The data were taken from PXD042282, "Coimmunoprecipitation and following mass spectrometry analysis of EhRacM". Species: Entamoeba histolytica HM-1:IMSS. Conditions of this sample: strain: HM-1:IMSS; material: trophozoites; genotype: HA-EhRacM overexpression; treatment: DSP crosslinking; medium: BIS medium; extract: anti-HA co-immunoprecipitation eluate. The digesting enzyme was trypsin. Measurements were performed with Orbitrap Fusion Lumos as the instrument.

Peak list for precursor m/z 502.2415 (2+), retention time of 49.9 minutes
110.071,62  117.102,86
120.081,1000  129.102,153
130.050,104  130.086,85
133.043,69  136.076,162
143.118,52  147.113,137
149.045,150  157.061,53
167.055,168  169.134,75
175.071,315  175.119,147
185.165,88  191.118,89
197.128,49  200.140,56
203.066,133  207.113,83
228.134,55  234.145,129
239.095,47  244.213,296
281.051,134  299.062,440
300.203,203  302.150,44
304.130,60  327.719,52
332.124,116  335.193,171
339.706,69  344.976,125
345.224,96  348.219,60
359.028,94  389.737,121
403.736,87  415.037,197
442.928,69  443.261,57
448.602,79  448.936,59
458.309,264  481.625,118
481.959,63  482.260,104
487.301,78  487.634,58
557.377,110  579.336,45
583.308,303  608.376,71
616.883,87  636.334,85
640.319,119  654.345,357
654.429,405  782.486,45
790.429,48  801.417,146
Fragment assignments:
147.113 y1
234.145 y2
335.193 y3
482.260 y4
583.308 y5
654.345 y6
801.417 y7
203.066 b2
129.102 y1-H2O
130.086 y1-NH3
636.334 y6-H2O
332.124 b3-H2O
175.071 a2
120.081 immonium F
Putative peptide: DSFATFTSK, probability 0.99
PTMs: none
Theoretical neutral mass: 1002.4658 Da
Error: +2.6 ppm
Intensity explained: 37%
Cleavages seen: 7 of 8
Residues the ladder does not order: D1-S2